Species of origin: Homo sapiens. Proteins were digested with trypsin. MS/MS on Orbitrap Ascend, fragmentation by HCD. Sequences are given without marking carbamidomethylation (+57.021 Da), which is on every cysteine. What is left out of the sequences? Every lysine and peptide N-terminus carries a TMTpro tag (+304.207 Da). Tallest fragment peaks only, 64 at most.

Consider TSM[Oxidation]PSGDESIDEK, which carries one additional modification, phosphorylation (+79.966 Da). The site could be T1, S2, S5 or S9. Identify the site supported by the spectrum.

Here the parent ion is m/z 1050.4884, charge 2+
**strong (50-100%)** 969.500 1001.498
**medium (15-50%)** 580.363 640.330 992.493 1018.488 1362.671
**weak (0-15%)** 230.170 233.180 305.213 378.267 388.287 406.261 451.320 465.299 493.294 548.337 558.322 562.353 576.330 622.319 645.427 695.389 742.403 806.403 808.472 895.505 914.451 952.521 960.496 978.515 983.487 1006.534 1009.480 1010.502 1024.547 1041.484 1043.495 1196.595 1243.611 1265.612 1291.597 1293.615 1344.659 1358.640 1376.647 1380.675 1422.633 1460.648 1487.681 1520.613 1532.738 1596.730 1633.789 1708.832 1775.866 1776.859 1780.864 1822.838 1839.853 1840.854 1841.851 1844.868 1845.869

S5 fits b2 at 493.294, b3 at 640.330 and y10 at 1460.648; the alternative, S2, fails to. S5 accounts for b1 at 406.261, b2 at 493.294 and b3 at 640.330, which T1 cannot do. The evidence from y5 at 895.505, y6 at 1024.547 and y8 at 1196.595 fits S5 and not S9. The site is S5, and the peptide is written TSM[Oxidation]PS[Phospho]GDESIDEK.

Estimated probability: 0.99
Peak identities: 305.213 -> whole tag; 378.267 -> a1; 406.261 -> b1; 451.320 -> y1; 465.299 -> a2; 493.294 -> b2; 562.353 -> y2-H2O; 576.330 -> b3-CH4SO; 580.363 -> y2; 622.319 -> b3-H2O; 640.330 -> b3; 695.389 -> y3; 806.403 -> b5-H3PO4; 808.472 -> y4; 895.505 -> y5; 1001.498 -> precursor-H3PO4^2; 1006.534 -> y6-H2O; 1018.488 -> precursor-CH4SO^2; 1024.547 -> y6; 1041.484 -> precursor-H2O^2; 1196.595 -> y8; 1265.612 -> y9-H3PO4; 1362.671 -> y10-H3PO4; 1422.633 -> b11-H3PO4; 1460.648 -> y10; 1520.613 -> b11; 1596.730 -> y12-H3PO4